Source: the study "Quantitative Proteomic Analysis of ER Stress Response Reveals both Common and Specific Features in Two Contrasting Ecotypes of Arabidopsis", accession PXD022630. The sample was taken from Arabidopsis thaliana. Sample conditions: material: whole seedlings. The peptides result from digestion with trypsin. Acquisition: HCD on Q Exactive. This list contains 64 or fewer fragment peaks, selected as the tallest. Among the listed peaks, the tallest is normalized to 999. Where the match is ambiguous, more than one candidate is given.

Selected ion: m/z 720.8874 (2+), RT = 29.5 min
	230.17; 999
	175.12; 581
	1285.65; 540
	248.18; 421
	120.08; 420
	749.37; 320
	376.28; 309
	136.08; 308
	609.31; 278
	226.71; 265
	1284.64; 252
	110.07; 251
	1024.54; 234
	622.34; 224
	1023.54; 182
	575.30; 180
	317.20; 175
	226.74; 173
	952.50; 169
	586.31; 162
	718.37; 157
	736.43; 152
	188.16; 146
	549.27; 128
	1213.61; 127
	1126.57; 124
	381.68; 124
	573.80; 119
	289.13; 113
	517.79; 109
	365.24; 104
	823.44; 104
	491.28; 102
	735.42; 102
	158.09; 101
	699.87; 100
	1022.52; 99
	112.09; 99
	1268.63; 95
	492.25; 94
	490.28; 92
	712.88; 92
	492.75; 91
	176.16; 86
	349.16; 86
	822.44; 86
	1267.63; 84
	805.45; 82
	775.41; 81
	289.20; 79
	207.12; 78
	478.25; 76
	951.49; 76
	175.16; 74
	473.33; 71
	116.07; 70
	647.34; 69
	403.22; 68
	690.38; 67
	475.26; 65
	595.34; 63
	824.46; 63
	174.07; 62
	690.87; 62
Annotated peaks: [(175.12, "y(1) +R"), (490.28, "y(4) +AIM"), (1023.54, "y(9)"), (317.20, "b(1) +(tmt)-S"), (475.26, "b(3) +TG"), (622.34, "b(4) +F"), (735.42, "b(5) +I"), (822.44, "b(6) +S"), (951.49, "b(7) +E"), (1022.52, "b(8) +A"), (158.09, "y(1)-NH3"), (289.13, "y(2)-NH3"), (289.20, "a(1)"), (112.09, "imm. R-NH3"), (120.08, "imm. F"), (230.17, "intact tag"), (1024.54, "y(9) iso1")]
Best hit: (tmt)-STGFISEAIMR
Confidence in the match: secure
Alternative assignments: none
Molecular formula: C60[13C]4H106N15[15N]O19S; Calculated monoisotopic mass: 1439.7645 Da; Precursor error: -3.0 ppm; Share of listed intensity explained: 35%; Backbone bonds with an ion: 9 of 10; Precursor neutral mass: 1439.760 Da; Termini: one end was not made by the enzyme; Order taken from the database: I9-M10